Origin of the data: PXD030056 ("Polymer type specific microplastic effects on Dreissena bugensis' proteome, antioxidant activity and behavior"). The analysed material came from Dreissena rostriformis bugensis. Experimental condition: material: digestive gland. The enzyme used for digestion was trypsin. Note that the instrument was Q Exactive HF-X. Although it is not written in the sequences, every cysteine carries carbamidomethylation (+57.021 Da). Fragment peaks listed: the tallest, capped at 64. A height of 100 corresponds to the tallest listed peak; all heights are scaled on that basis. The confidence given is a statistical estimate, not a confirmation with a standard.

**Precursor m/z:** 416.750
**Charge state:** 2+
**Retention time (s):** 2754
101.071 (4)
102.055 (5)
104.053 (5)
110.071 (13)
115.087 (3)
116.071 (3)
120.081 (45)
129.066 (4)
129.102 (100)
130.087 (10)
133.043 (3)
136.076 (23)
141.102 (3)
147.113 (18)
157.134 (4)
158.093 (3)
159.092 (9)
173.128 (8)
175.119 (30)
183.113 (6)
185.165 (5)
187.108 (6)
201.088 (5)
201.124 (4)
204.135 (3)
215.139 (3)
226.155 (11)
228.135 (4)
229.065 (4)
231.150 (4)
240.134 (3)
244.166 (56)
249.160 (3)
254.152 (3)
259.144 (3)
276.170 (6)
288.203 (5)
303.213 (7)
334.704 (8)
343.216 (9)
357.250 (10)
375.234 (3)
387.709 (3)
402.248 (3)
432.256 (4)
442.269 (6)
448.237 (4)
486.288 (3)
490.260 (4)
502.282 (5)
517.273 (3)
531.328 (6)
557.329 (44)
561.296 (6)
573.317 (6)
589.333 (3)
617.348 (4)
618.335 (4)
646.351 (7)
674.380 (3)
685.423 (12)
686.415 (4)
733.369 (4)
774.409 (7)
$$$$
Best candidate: FKAELPK
Confidence in the match: near certain, 99%
Formula: C40H65N9O10; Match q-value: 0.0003; Stretches of unproven order: none
Ion assignments: y1 = 147.113 | y2 = 244.166 | y3 = 357.250 | y4 = 486.288 | y5 = 557.329 | y6 = 685.423 | y6++ = 343.216 | b2 = 276.170 | b5 = 589.333 | y1-H2O = 129.102 | y1-NH3 = 130.087 | y2-H2O = 226.155 | y6-NH3++ = 334.704 | b2-NH3 = 259.144 | KAEL internal = 442.269 | E immonium = 102.055 | F immonium = 120.081